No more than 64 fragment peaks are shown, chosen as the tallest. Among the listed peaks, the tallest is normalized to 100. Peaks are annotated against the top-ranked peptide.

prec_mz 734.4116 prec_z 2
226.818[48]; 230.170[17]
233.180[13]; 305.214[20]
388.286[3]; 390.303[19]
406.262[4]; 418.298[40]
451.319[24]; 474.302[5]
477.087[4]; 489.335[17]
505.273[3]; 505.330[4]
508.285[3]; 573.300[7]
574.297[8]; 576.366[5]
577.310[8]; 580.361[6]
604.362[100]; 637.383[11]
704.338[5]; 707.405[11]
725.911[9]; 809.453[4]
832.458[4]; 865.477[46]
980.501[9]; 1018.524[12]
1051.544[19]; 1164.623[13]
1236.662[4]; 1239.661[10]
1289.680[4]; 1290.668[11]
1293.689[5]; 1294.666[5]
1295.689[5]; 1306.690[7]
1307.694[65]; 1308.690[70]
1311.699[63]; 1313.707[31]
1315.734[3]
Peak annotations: 474.302 = y4, 406.262 = b1 +[TMTpro]-T, 505.330 = b2 +V, 576.366 = b3 +A, 707.405 = b4 +M, 865.477 = b6 +TG, 1293.689 = b10, 305.214 = whole tag
First choice: [TMTpro]-TVAMTGEVSLR 0.90
Elemental formula: C56[13C]7H111N15[15N]2O20S; Mass error: -0.1 ppm; Explained intensity: 13%; Backbone bonds with an ion: 7 of 10; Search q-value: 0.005; Order not shown by the fragments: T5-G6, V8-L10

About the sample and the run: The sample is from Bdellovibrio bacteriovorus HD100. Experimental condition: strain: HD100 and K-12 MG1655; material: cell pellet; genotype: wild type; medium: Ca/HEPES buffer. The protease here was trypsin. Measurements were performed with Orbitrap Fusion Lumos as the instrument.